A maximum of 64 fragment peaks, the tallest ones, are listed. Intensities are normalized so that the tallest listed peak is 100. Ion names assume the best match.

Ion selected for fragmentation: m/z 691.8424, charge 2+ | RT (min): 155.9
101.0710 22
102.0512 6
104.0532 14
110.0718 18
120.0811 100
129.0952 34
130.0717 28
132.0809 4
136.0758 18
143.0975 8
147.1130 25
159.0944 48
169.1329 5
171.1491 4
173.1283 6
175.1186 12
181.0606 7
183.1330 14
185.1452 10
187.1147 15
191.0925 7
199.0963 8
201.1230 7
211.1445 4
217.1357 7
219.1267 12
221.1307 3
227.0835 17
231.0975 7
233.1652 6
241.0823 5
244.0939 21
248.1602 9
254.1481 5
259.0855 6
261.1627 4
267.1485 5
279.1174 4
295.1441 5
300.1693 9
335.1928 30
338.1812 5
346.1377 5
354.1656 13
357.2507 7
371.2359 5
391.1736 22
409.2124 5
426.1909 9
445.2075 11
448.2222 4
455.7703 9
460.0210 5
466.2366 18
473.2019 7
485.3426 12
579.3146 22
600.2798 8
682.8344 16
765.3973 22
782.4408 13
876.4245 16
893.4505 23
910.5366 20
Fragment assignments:
ion	m/z
a1	101.0710
Imm-M	104.0532
Imm-F	120.0811
y1	147.1130
Imm-W	159.0944
b2	244.0939
y2	248.1602
int. WL	300.1693
y3	335.1928
y4-H2O	448.2222
y4	466.2366
b4-NH3	473.2019
y5	579.3146
b5-H2O	600.2798
precursor-H2O^2	682.8344
y6	765.3973
y7-NH3	876.4245
y7	893.4505
Best hit: QDFVQWLMSTK (0.99)
Mods: none | Matched intensity: 48% | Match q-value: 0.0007 | Protein: Pro-glucagon (GCG, P68259) | Position in protein: 74-84 | Species: Gallus gallus | Precursor neutral mass: 1381.670 Da | Peptide ends: one end was not made by the enzyme

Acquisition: The specimen is from Gallus gallus. The study asks how chicken astrovirus infection, linked to white chick syndrome, changes the spleen proteome. Twenty-one-day-old specific-pathogen-free White Leghorn chickens were orally infected with the virus or given PBS, and spleens taken 4 days later were compared by label-free quantitative proteomics and integrated with earlier RNA-seq data. Conditions of this sample: strain: specific-pathogen-free White Leghorn; material: spleen; time: 4 days post-infection. Digest: trypsin. Run on Q Exactive.